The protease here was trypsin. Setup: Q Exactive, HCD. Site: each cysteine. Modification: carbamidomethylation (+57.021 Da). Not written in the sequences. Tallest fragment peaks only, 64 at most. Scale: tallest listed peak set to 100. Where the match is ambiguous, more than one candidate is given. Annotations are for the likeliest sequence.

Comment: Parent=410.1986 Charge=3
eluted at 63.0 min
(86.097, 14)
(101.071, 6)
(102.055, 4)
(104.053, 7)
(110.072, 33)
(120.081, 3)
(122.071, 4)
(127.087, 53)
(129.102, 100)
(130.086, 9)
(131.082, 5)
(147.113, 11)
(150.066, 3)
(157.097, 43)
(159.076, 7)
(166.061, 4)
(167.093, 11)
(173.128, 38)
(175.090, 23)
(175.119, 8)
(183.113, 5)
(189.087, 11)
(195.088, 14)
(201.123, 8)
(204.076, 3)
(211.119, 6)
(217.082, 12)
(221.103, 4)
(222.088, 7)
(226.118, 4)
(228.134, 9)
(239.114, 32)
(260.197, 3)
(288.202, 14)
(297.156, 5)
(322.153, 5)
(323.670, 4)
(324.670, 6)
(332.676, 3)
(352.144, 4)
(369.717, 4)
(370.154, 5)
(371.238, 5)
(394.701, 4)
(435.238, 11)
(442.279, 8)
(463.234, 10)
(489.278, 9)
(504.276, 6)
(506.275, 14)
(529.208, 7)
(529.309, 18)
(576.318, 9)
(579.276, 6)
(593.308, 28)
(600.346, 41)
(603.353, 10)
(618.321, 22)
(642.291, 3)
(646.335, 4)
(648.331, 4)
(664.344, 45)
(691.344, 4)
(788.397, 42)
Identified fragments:
y1 +K 147.113
y2 +I 260.197
y5 +GMQ 576.318
y6 +D 691.344
y7 +P 788.397
y7++ 394.701
y8++ +H 463.234
y10++ +MT 579.276
y1-H2O 129.102
y1-NH3 130.086
a2 175.090
internal-MTH-H2O 352.144
internal-MTH 370.154
internal-PDGMQ 529.208
internal-PDGMQI 642.291
immonium L/I 86.097
immonium Q 101.071
immonium M 104.053
immonium H 110.072
Suggested sequence: AMTHPDGMQIK
Conf.: 0.95
Could also be: none close
Elemental formula: C51H85N15O16S2
Mass error: -0.0 ppm
Backbone bonds with an ion: 7 of 10
Peptide ends: one end was not made by the enzyme